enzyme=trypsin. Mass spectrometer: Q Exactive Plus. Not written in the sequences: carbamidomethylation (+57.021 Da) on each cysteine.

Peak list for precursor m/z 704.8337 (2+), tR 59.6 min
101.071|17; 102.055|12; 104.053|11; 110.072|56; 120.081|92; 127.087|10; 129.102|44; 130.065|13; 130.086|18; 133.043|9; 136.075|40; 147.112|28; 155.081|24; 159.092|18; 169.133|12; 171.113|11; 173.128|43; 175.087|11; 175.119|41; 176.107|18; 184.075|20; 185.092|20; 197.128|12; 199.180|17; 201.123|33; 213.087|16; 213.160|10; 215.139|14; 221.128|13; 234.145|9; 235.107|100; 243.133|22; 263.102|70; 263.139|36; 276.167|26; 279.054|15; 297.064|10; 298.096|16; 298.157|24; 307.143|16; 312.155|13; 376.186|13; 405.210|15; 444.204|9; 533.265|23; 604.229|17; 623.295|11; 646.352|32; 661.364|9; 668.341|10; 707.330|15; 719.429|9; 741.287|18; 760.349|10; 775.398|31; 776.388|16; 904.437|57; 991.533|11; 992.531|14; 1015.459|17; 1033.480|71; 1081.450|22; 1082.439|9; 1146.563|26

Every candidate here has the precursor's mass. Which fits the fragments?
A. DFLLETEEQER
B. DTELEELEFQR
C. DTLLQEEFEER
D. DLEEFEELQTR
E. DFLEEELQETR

Answer: E
Matches among the b and y ions: 5 for A, 1 for B, 1 for C, 4 for D and 11 for E.

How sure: 99%
Annotation: 175.119 is y1, 276.167 is y2, 405.210 is y3, 533.265 is y4, 646.352 is y5, 775.398 is y6, 904.437 is y7, 1033.480 is y8, 1146.563 is y9, 263.102 is b2, 376.186 is b3, 444.204 is y7-NH3^2, 235.107 is a2, 215.139 is int LE-CO, 243.133 is int LE, 101.071 is immonium Q, 102.055 is immonium E, 120.081 is immonium F